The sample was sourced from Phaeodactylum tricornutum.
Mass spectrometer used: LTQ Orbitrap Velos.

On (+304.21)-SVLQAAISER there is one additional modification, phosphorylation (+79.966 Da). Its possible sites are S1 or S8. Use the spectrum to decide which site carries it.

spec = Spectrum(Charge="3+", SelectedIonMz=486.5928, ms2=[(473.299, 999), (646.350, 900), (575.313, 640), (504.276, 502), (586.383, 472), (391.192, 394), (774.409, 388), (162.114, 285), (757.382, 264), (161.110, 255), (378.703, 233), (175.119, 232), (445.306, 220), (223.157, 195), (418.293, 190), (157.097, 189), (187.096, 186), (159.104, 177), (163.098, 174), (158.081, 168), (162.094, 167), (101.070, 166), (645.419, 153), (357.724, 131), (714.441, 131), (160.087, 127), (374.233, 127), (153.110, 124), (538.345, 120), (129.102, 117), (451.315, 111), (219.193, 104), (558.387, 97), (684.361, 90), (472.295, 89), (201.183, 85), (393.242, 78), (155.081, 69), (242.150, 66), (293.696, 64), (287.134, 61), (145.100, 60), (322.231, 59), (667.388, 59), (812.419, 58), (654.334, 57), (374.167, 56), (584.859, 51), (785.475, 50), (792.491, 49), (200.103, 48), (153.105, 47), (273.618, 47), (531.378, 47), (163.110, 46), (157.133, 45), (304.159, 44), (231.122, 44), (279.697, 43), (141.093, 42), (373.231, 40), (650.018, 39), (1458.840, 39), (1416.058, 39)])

For y4 at 504.276, y5 at 575.313 and y6 at 646.350, S1 gives a match and placement on S8 gives none. (+304.21)-S(+79.97)VLQAAISER, with S1 as the site.

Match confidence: 99%
Fragment annotation: Q immonium = 101.070, y1 = 175.119, y3-18^2 = 187.096, internal QA = 200.103, internal LQ = 242.150, y2-17 = 287.134, y2 = 304.159, y3-17 = 374.167, y7-18^2 = 378.703, y3 = 391.192, b2-98 = 473.299, y4 = 504.276, y5 = 575.313, b3-98 = 586.383, y6 = 646.350, b3 = 684.361, b4-98 = 714.441, y7-17 = 757.382, y7 = 774.409, b5-98 = 785.475, b4 = 812.419